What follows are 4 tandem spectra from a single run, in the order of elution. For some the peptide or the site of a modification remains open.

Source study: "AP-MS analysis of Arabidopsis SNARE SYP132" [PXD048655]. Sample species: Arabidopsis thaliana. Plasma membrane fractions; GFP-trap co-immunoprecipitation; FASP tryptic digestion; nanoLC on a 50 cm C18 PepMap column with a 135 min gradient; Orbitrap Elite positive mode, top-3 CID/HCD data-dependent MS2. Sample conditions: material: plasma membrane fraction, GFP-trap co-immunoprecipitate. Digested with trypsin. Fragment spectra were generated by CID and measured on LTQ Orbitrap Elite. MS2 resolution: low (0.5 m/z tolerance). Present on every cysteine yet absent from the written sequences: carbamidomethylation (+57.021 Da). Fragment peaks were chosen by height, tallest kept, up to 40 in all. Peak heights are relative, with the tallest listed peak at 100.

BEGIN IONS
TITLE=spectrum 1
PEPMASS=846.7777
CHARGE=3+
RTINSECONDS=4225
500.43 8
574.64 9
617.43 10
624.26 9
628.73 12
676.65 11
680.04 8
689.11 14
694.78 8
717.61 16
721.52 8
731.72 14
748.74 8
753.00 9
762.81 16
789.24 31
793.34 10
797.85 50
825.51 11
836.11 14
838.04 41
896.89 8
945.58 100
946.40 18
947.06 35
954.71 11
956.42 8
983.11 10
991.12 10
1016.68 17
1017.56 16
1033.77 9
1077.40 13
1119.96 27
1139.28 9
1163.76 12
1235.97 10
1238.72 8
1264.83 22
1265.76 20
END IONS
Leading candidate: VETGMIKPGM(+31.99)VVTFAPTGLTTEVK (35%); something unlisted (65%)
Labelled peaks:
m/z 500.43: b5-H2O
m/z 753.00: b14-H2O 2+
m/z 797.85: b15 2+
m/z 896.89: b17 2+
m/z 945.58: y9
m/z 946.40: y9 isotope
m/z 954.71: y18 2+
m/z 1016.68: y10
m/z 1163.76: y11
m/z 1264.83: y12
m/z 1265.76: y12 isotope

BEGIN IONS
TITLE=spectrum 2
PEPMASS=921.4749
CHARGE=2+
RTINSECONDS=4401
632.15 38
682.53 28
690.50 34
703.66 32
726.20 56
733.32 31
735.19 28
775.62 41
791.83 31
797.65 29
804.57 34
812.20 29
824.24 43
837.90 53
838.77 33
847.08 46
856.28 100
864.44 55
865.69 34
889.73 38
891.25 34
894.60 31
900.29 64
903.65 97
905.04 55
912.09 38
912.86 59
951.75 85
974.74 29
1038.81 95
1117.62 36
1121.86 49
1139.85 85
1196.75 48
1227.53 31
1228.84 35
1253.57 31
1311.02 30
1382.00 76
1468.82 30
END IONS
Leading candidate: VGVAGVMSHISTGGGASLEL (99%)
Labelled peaks:
m/z 682.53: b16-H2O 2+
m/z 703.66: y8
m/z 735.19: b17 2+
m/z 804.57: y9
m/z 912.86: p-H2O 2+
m/z 951.75: b10
m/z 1038.81: b11
m/z 1139.85: b12
m/z 1196.75: b13
m/z 1228.84: y13
m/z 1311.02: b15
m/z 1382.00: b16
m/z 1468.82: b17

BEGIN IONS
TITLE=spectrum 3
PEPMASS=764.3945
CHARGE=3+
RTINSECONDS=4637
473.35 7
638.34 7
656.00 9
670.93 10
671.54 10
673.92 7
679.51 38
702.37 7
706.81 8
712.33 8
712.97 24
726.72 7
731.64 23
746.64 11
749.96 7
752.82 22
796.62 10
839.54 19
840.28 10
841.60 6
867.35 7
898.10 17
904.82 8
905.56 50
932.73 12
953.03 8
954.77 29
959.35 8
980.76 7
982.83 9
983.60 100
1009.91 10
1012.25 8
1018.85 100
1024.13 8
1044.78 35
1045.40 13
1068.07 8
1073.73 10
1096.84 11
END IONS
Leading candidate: unidentified

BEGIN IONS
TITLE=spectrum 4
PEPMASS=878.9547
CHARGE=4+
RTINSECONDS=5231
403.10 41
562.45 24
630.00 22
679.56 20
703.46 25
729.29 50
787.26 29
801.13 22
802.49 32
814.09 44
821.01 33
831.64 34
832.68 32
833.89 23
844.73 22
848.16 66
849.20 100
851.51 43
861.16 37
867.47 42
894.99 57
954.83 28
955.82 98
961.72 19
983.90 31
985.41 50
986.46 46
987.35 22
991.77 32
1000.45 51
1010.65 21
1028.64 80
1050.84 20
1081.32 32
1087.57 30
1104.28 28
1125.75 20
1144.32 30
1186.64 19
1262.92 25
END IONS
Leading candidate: LKLELAQFAELEAFSQFSSDLDKATQN(+0.98)QLAR (25%); LKLELAQFAELEAFSQFSSDLDKATQNQ(+0.98)LAR (15%); LKLELAQFAELEAFSQFSSDLDKATQ(+0.98)NQLAR (10%); LKLELAQFAELEAFSQFSSDLDKATQNQLAR picked at isotope +1 (10%); something unlisted (40%)
Labelled peaks for the first candidate:
m/z 630.00: y11 2+
m/z 729.29: b13 2+
m/z 802.49: b14 2+
m/z 831.64: y7
m/z 848.16: y15 2+
m/z 894.99: b24 3+
m/z 955.82: y17 2+
m/z 983.90: b17 2+
m/z 1010.65: y27 3+
m/z 1125.75: b10-H2O